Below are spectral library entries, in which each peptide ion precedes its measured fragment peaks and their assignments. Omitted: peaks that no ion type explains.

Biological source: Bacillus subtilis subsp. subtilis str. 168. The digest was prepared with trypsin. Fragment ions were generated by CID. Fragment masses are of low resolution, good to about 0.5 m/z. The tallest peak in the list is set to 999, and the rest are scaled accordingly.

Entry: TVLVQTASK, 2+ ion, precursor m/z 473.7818
173.11	210	a2
201.10	179	b2
314.20	50	b3
373.78	56	y7²⁺
406.33	31	y4
413.36	52	b4
464.93	112	p-H2O²⁺
534.35	114	y5
541.40	22	b5
633.42	186	y6
634.40	39	y6 iso1
746.48	999	y7
747.55	48	y7 iso1
P(correct): 0.99

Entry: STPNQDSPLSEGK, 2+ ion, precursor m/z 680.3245
420.35	29	y4
586.44	999	y11²⁺
670.82	127	p-H2O²⁺
832.54	39	y8
940.49	21	b9
P(correct): 0.99

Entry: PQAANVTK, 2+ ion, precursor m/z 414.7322
129.13	37	y1-H2O
147.13	51	y1
198.10	69	a2
226.07	288	b2
248.19	50	y2
297.15	82	b3
347.39	28	y3
368.24	22	b4
406.05	999	p-H2O²⁺
482.42	22	b5
532.39	125	y5
533.31	33	y5 iso1
581.50	42	b6
603.41	828	y6
604.43	205	y6 iso1
664.48	32	b7-H2O
665.48	38	b7-NH3
682.54	47	b7
714.49	62	y7-NH3
731.49	184	y7
732.49	82	y7 iso1
P(correct): 0.99